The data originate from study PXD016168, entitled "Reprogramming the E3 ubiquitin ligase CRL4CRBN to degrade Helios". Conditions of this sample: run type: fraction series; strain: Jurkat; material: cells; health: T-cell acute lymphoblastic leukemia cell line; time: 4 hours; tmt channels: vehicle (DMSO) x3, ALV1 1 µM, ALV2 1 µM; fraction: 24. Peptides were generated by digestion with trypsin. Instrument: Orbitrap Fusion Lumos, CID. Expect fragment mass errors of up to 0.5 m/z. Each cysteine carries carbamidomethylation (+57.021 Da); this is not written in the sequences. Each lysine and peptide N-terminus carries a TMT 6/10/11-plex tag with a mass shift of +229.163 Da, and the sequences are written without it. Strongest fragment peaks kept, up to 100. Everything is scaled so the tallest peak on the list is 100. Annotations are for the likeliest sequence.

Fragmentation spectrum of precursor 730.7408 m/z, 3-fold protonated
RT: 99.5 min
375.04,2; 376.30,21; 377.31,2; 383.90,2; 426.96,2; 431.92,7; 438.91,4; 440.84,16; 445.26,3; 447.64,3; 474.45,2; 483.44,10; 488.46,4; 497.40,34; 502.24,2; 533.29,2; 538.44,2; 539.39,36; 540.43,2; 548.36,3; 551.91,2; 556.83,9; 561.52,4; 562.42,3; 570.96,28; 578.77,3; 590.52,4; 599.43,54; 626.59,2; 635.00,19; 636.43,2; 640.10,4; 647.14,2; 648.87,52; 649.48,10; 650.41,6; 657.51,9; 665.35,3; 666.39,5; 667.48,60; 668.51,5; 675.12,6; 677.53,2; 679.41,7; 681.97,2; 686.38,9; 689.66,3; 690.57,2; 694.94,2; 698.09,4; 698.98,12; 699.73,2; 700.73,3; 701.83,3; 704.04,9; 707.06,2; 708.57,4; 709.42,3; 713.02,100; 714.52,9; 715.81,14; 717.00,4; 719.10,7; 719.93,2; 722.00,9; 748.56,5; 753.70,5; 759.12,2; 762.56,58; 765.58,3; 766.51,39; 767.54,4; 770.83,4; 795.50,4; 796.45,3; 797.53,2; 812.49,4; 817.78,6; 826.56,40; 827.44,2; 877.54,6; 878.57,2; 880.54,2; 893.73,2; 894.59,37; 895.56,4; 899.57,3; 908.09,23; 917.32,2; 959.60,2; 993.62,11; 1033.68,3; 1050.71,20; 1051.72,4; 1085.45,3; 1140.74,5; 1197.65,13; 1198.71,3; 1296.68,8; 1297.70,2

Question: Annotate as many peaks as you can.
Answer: 376.30 = y1 | 377.31 = y1+i | 440.84 = b6^2 | 445.26 = b2 | 497.40 = b7^2 | 539.39 = y2 | 540.43 = y2+i | 570.96 = b8^2 | 599.43 = y8^2 or b9^2 | 648.87 = b10^2 | 667.48 = y3 | 668.51 = y3+i | 679.41 = b4 | 704.04 = b11-H2O^2 or y10-H2O^2 | 713.02 = y10^2 or b11^2 | 762.56 = b12^2 | 766.51 = y4 | 767.54 = y4+i | 826.56 = b13^2 | 877.54 = y5-NH3 | 878.57 = y5-NH3+i | 880.54 = b6 | 894.59 = y5 | 895.56 = y5+i | 908.09 = b14^2 or y14-H2O^2 | 993.62 = y6 or b7 | 1050.71 = y7 | 1051.72 = y7+i | 1140.74 = b8 | 1197.65 = b9 or y8 | 1296.68 = b10 | 1297.70 = b10+i

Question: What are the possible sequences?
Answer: QSPHSNLFGVQVQYK (very strong)

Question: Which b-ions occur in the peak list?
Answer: b2, b4, b6, b7, b8, b10, b12 and b13.

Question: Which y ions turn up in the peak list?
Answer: y1, y2, y3, y4, y5 and y7.